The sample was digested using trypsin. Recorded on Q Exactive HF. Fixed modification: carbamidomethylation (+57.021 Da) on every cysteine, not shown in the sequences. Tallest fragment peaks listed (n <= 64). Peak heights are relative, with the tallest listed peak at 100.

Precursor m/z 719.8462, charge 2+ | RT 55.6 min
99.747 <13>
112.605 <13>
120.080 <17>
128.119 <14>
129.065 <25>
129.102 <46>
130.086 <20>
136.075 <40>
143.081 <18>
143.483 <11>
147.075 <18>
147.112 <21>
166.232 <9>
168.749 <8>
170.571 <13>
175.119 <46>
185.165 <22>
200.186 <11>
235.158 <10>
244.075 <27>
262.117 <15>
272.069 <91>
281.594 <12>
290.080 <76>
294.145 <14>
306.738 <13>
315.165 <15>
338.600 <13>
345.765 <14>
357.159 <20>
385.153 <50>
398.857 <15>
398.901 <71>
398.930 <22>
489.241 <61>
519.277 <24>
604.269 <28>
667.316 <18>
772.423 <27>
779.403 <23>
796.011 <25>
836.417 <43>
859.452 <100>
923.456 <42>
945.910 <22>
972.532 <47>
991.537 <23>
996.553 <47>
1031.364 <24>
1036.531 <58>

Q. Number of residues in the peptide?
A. Residues: 13.

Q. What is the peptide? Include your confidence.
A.
1. ECILSGLM[+15.9949]SVEGK 99%

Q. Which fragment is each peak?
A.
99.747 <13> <unassigned>
112.605 <13> <unassigned>
120.080 <17> <unassigned>
128.119 <14> <unassigned>
129.065 <25> <unassigned>
129.102 <46> <y1-H2O+>
130.086 <20> <y1-NH3+>
136.075 <40> <unassigned>
143.081 <18> <unassigned>
143.483 <11> <unassigned>
147.075 <18> <unassigned>
147.112 <21> <y1+>
166.232 <9> <unassigned>
168.749 <8> <unassigned>
170.571 <13> <unassigned>
175.119 <46> <unassigned>
185.165 <22> <unassigned>
200.186 <11> <unassigned>
235.158 <10> <unassigned>
244.075 <27> <unassigned>
262.117 <15> <unassigned>
272.069 <91> <b2-H2O+>
281.594 <12> <unassigned>
290.080 <76> <b2+>
294.145 <14> <unassigned>
306.738 <13> <unassigned>
315.165 <15> <y3-H2O+>
338.600 <13> <unassigned>
345.765 <14> <unassigned>
357.159 <20> <unassigned>
385.153 <50> <b3-H2O+>
398.857 <15> <unassigned>
398.901 <71> <unassigned>
398.930 <22> <unassigned>
489.241 <61> <unassigned>
519.277 <24> <y5+>
604.269 <28> <unassigned>
667.316 <18> <unassigned>
772.423 <27> <y8-CH4SO+>
779.403 <23> <y7+>
796.011 <25> <unassigned>
836.417 <43> <y8+>
859.452 <100> <y9-CH4SO+>
923.456 <42> <y9+>
945.910 <22> <unassigned>
972.532 <47> <y10-CH4SO+>
991.537 <23> <unassigned>
996.553 <47> <unassigned>
1031.364 <24> <unassigned>
1036.531 <58> <y10+>

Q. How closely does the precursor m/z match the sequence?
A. m/z calculated: 719.8495. Resulting error: -4.5 ppm.

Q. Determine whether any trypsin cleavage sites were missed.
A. None were missed.